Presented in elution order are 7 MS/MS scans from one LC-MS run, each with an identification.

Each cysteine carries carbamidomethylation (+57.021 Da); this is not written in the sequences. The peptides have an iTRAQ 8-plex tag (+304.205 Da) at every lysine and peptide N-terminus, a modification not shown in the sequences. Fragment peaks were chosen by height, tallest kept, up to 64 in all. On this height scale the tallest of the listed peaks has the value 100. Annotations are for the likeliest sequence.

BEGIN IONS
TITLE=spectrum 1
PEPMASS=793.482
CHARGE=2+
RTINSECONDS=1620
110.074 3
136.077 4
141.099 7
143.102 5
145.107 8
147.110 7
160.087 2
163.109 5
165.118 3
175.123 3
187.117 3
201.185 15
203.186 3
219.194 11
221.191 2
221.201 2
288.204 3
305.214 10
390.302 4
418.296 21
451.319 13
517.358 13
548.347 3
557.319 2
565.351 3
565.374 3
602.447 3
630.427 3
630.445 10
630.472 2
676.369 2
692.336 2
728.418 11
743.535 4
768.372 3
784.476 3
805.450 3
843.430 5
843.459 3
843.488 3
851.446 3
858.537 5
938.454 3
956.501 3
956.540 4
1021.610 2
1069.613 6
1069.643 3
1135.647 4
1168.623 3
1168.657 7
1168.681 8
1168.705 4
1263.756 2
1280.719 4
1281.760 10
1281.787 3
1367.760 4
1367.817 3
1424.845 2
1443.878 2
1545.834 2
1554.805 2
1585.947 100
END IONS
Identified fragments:
451.319 → y1
565.351 → y2
728.418 → y3
843.459 → y4
956.540 → y5
1069.613 → y6
1168.681 → y7
418.296 → b1
517.358 → b2
630.445 → b3
743.535 → b4
1021.610 → b6
1135.647 → b7
390.302 → a1
602.447 → a3
784.476 → p-H2O++
136.077 → imm Y
Candidate sequences:
- IVILDYNK | 0.99
Calculated monoisotopic mass: 1584.9701 Da
Bonds covered: 7 of 7
Protein's organism: Arachis hypogaea
Measured neutral mass: 1584.949 Da

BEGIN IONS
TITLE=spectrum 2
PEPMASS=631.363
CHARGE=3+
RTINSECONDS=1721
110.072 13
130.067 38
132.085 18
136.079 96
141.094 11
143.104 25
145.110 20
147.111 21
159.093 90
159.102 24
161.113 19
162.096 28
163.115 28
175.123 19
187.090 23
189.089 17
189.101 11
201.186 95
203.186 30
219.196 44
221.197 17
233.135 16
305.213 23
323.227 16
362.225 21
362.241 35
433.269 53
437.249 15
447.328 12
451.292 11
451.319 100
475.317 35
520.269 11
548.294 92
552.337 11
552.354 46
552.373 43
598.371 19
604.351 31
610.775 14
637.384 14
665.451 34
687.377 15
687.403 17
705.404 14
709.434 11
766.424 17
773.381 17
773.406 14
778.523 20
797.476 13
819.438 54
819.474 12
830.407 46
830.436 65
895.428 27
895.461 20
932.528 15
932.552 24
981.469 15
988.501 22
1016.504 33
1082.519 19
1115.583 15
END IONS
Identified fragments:
451.319 → y1
598.371 → y2
797.476 → y4
362.241 → b1
475.317 → b2
604.351 → b3
705.404 → b4
819.438 → b5
932.528 → b6
687.403 → b4-H2O
447.328 → a2
Candidate sequences:
- GIETNLYAQFK | 0.90
Calculated monoisotopic mass: 1891.0665 Da
Bonds covered: 9 of 10
Measured neutral mass: 1891.067 Da

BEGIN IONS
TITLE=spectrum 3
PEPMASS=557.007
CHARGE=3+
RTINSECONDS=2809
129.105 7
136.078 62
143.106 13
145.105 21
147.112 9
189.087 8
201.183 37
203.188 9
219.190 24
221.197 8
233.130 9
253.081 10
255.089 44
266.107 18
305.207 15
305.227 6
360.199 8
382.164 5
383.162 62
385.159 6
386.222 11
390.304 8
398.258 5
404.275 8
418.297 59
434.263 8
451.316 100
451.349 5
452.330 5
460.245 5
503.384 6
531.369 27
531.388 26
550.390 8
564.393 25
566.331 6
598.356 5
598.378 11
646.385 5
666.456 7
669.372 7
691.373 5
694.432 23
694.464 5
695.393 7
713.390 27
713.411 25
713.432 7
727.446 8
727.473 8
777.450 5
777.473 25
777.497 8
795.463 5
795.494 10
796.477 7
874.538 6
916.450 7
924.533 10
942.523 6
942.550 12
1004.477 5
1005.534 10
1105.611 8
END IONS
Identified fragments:
451.316 → y1
564.393 → y2
727.473 → y3
874.538 → y4
418.297 → b1
531.388 → b2
694.432 → b3
795.494 → b4
942.550 → b5
1105.611 → b6
777.473 → b4-H2O
924.533 → b5-H2O
390.304 → a1
503.384 → a2
666.456 → a3
136.078 → imm Y
Candidate sequences:
- ILYTFYLK | 0.99
Calculated monoisotopic mass: 1668.0112 Da
Bonds covered: 7 of 7
Measured neutral mass: 1667.999 Da

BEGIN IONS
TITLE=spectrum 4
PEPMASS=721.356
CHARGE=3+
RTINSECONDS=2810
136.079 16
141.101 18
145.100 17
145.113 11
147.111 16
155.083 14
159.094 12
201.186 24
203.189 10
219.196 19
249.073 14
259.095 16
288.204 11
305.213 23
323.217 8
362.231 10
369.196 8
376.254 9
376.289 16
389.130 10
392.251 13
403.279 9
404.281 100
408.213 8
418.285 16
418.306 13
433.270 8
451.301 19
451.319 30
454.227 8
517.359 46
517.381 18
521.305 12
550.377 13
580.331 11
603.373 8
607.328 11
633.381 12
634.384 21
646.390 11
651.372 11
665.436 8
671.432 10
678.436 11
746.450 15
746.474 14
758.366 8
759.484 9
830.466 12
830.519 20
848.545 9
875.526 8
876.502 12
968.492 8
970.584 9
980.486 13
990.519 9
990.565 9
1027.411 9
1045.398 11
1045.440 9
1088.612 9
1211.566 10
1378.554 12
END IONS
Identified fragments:
249.073 → y2
1045.440 → y9
1378.554 → y12
404.281 → b1
517.359 → b2
671.432 → b4
970.584 → b7
389.130 → y4-H2O
1027.411 → y9-H2O
376.289 → a1
454.227 → PGLGE internal
136.079 → imm Y
305.213 → whole tag
Candidate sequences:
- VIPGLGEFGDRYFGTDD | 0.90
Calculated monoisotopic mass: 2161.0635 Da
Bonds covered: 7 of 16
Measured neutral mass: 2161.046 Da

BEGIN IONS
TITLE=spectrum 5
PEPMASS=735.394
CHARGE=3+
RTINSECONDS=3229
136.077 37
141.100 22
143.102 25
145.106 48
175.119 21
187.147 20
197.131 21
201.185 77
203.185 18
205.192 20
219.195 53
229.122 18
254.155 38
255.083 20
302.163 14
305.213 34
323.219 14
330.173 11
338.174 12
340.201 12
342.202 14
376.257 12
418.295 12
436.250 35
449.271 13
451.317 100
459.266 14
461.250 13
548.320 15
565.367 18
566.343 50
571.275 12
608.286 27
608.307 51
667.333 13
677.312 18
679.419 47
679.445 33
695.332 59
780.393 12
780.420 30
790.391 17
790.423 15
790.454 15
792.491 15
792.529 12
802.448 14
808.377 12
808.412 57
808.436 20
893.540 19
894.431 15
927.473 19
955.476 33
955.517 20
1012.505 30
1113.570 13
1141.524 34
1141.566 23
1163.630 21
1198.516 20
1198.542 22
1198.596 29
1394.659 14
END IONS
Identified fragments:
451.317 → y1
566.343 → y2
679.419 → y3
436.250 → b1
608.307 → b3
695.332 → b4
808.412 → b5
955.476 → b6
1012.505 → b7
1141.566 → b8
790.454 → y12-NH3++
677.312 → b4-H2O
667.333 → a4
780.420 → a5
342.202 → LLD internal
305.213 → whole tag
Candidate sequences:
- MGDSLFGEGLTLLDK | 0.99
Calculated monoisotopic mass: 2203.2020 Da
Bonds covered: 10 of 14
Protein's organism: Arachis hypogaea
Measured neutral mass: 2203.160 Da

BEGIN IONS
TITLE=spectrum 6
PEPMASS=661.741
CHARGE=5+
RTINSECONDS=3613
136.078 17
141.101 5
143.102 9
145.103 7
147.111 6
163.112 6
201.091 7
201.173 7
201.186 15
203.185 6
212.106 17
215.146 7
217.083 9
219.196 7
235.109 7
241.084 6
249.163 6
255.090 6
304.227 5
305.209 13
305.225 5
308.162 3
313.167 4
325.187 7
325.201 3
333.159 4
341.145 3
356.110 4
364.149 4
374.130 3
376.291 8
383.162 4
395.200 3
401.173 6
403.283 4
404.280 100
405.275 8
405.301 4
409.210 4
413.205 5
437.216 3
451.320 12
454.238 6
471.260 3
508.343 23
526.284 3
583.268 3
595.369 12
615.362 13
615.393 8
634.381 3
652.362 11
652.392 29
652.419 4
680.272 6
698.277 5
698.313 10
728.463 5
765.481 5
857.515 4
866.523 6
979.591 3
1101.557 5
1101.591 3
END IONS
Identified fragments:
451.320 → y1
508.343 → y2
595.369 → y3
652.392 → y4
765.481 → y5
866.523 → y6
979.591 → y7
404.280 → b1
728.463 → b4
857.515 → b5
1101.557 → b7
634.381 → y4-H2O
376.291 → a1
217.083 → SE internal
325.187 → PNL internal
364.149 → AEY internal
583.268 → PNLEE internal
136.078 → imm Y
Candidate sequences:
- VPNLEEDFGQEAAEYLSELTLGSGK | 0.90
Calculated monoisotopic mass: 3303.6972 Da
Bonds covered: 11 of 24
Measured neutral mass: 3303.669 Da

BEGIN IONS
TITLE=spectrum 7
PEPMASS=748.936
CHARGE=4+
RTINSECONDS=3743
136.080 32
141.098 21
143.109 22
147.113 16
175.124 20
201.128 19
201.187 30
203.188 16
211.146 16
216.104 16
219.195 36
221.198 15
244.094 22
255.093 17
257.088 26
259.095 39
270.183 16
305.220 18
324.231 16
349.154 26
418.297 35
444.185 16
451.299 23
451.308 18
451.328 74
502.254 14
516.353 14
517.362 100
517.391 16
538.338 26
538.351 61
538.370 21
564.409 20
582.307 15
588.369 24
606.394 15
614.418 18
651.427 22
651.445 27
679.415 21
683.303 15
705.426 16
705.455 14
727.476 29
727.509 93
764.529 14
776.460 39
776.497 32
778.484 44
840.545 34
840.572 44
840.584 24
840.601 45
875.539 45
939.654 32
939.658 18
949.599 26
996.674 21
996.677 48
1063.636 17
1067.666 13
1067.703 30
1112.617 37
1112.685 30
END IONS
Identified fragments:
538.351 → y2
651.427 → y3
949.599 → y6
418.297 → b1
517.362 → b2
614.418 → b3
727.509 → b4
840.584 → b5
939.654 → b6
996.677 → b7
1067.703 → b8
270.183 → LVG internal
324.231 → PIL internal
Candidate sequences:
- IVPILVGALSAENEAVYGQLLSK | 0.99
Calculated monoisotopic mass: 2991.7470 Da
Bonds covered: 11 of 22
Protein's organism: Arachis hypogaea
Measured neutral mass: 2991.715 Da

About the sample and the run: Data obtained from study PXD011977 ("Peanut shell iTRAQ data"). Organism: Arachis hypogaea. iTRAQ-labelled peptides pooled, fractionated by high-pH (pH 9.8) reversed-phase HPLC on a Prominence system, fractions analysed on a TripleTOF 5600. Experimental condition: run type: fraction series; material: shell; extract: high-pH reversed-phase peptide fraction; itraq channels: mixed treatment conditions. The peptides come from proteins digested with trypsin. What were the spectra measured on? TripleTOF 5600.